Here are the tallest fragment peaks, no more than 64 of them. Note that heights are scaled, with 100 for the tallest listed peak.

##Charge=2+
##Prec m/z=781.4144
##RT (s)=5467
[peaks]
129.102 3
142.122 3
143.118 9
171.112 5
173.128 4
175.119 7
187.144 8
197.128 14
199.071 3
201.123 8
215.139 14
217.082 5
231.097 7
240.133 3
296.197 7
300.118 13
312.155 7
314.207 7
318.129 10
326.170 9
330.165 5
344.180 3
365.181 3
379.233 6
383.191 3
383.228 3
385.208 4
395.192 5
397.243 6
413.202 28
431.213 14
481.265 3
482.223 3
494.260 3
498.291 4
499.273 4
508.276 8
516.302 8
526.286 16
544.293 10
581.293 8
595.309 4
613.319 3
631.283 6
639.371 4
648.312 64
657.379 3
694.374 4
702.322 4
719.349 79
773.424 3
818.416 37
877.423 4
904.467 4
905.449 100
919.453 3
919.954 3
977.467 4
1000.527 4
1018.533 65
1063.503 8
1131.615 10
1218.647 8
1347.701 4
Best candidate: ITESLLSVAPSGMTR (high, 99%)
Share of listed intensity explained: 85% | Cleavages seen: 9 of 14 | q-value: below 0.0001 | Precursor neutral mass: 1560.814 Da | Order taken from the database: I1-T2, P10-T14
Peak assignments: 143.118 [internal VA-CO] | 171.112 [internal VA] | 173.128 [internal SL-CO] | 175.119 [y1] | 187.144 [a2] | 197.128 [b2-H2O] | 199.071 [internal ES-H2O] | 201.123 [internal SL] | 215.139 [b2] | 217.082 [internal ES] | 231.097 [internal TE] | 296.197 [internal SLL-H2O] | 300.118 [internal TES-H2O] | 312.155 [internal ESL-H2O] | 314.207 [internal SLL] | 318.129 [internal TES] | 326.170 [b3-H2O] | 330.165 [internal ESL] | 344.180 [b3] | 413.202 [b4-H2O] | 431.213 [b4] | 516.302 [a5] | 526.286 [b5-H2O] | 544.293 [b5] | 631.283 [y6-NH3] | 639.371 [b6-H2O] | 648.312 [y6] | 657.379 [b6] | 702.322 [y7-NH3] | 719.349 [y7] | 818.416 [y8] | 905.449 [y9] | 1000.527 [y10-H2O] | 1018.533 [y10] | 1131.615 [y11] | 1218.647 [y12] | 1347.701 [y13]

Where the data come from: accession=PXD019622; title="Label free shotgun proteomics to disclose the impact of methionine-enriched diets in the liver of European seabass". The sample comes from Dicentrarchus labrax. The digesting enzyme was trypsin. Spectra were acquired on Q Exactive.